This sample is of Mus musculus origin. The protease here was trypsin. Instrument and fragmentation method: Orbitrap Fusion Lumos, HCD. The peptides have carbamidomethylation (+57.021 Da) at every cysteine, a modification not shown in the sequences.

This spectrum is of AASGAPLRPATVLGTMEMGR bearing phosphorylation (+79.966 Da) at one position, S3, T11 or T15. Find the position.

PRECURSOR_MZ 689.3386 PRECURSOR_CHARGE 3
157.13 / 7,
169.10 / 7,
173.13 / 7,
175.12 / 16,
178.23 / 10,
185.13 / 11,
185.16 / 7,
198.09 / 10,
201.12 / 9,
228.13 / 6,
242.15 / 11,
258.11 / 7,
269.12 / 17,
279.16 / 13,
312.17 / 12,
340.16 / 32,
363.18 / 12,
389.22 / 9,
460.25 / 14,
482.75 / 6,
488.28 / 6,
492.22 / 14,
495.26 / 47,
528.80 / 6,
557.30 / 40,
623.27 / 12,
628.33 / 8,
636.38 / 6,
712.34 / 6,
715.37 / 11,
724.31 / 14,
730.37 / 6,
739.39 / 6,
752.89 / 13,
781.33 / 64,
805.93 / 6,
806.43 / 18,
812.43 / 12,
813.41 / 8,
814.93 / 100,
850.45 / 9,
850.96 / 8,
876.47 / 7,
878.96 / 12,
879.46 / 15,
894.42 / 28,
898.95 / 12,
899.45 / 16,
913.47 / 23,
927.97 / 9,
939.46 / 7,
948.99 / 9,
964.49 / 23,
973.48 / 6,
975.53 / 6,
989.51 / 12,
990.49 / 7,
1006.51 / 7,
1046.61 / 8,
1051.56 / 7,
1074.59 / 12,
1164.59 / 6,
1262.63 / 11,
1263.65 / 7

The site of modification is S3; the peptide is AAS(ph)GAPLRPATVLGTMEMGR. A fit to y15++ at 814.93, y17++ at 878.96 and y12 at 1262.63 is obtained with S3 and not with T11. Evidence: y7 at 781.33, y15++ at 814.93 and y8 at 894.42. Fits S3. Does not fit T15.

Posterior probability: 99%
Peak annotations:
int AP 169.10
int TV-CO 173.13
y1 175.12
int TV 201.12
b4-H3PO4 269.12
b5-H3PO4 340.16
y3 363.18
y4 492.22
y5 623.27
int PLRPAT 636.38
y6 724.31
y7 781.33
y15-H2O++ 805.93
y15++ 814.93
y16++ 850.45
y17++ 878.96
y17++ 13C 879.46
y8 894.42
y18-H3PO4++ 913.47
y19-H3PO4++ 948.99
b11-H3PO4 975.53
y12 1262.63